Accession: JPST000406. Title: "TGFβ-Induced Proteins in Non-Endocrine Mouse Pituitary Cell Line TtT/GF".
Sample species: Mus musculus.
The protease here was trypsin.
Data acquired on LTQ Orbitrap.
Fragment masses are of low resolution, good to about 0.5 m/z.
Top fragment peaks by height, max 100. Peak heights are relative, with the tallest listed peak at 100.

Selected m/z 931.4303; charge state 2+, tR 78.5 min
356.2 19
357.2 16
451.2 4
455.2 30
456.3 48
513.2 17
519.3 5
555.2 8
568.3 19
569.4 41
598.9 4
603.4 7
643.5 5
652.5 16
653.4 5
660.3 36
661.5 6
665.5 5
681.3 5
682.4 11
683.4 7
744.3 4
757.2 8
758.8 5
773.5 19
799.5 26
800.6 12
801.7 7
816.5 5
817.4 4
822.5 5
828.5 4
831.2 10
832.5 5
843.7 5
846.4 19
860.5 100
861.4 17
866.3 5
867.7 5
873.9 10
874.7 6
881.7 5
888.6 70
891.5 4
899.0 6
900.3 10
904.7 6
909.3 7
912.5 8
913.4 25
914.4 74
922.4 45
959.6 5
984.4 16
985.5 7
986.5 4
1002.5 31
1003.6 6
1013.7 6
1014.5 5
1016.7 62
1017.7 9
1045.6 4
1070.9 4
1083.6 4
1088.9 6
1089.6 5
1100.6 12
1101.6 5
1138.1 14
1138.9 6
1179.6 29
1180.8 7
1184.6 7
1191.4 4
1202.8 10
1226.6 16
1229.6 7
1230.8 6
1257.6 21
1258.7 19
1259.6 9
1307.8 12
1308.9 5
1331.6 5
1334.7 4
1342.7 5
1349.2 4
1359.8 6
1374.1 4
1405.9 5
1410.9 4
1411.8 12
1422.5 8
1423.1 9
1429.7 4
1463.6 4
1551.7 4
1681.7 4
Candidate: FYEDQYGVSLFNSMR[+6.0201], 99%
Modifications: a heavy SILAC label on R15 | Elemental formula: C78[13C]6H118N20O26S | From protein: Protein Niban 2 (Niban2, Q8R1F1) | Order not fixed by the main ion series: F1-Y2, E3-D4, S13-M14
Peak annotations: 860.5: y7 | 1016.7: y9 | 922.4: parent-H2O++ | 660.3: y5 | 1002.5: b8 | 1179.6: y10 | 846.4: b6 | 773.5: y6 | 861.4: y7 isotope | 513.2: y4 | 984.4: b8-H2O | 1307.8: y11 | 1017.7: y9 isotope | 555.2: b4 | 1184.6: b10-H2O | 661.5: y5 isotope | 1003.6: b8 isotope | 1308.9: y11 isotope | 959.6: y8 | 1331.6: b11-H2O | 1463.6: b12 | 1681.7: b14 | 1551.7: y13 | 828.5: b6-H2O